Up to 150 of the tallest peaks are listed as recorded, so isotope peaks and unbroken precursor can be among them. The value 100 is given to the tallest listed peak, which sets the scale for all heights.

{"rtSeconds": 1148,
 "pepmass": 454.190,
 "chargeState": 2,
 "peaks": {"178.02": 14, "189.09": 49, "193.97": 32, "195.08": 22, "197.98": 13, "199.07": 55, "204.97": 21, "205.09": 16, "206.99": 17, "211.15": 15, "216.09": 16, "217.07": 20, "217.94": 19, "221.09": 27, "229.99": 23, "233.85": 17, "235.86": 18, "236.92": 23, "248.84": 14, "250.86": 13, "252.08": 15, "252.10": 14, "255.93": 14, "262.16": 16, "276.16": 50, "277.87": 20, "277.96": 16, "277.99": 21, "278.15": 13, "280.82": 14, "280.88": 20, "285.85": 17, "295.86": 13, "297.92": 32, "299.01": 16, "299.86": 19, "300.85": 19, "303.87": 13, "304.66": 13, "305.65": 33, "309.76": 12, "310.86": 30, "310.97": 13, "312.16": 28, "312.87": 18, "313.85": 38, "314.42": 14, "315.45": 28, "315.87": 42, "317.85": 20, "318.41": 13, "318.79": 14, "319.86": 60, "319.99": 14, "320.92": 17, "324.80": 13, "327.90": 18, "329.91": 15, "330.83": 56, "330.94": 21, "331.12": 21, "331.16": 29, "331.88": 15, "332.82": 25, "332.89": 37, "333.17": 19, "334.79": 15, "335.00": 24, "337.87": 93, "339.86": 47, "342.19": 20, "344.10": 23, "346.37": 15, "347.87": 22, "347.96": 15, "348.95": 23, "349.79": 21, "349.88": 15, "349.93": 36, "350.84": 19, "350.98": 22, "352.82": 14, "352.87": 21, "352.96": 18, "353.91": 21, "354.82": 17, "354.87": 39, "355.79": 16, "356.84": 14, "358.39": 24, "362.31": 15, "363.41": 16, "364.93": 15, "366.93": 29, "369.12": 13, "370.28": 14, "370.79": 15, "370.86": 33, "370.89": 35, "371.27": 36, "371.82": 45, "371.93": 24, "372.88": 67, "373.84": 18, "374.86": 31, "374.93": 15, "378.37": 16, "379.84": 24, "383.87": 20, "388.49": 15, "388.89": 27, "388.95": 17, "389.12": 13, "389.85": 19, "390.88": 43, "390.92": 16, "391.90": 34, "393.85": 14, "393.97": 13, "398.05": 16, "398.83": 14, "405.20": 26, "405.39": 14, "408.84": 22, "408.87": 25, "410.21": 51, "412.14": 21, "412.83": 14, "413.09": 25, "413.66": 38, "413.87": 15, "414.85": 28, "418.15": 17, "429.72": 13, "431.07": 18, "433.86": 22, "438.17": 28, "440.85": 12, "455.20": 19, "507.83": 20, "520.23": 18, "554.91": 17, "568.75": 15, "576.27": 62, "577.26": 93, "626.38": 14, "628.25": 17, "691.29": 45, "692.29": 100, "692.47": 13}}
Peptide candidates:
- DTDGNETR | 0.90
PTMs: none; Chemical formula: C33H54N12O18; Monoisotopic mass: 906.3679 Da; Intensity explained: 8%; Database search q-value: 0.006; Protein: Phage particle protein (gp48, A9J7E5); Organism: Pseudomonas phage; Observed mass: 906.365 Da; Residues the ladder does not order: D1-T2, G4-N5, T7-R8
Peak annotations:
189.09: a2
199.07: b2-H2O
276.16: y2
405.20: y3
576.27: y5
691.29: y6

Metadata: In terms of species, the sample is from Pseudomonas phage LUZ19. Digestion: trypsin. Instrument used: impact II.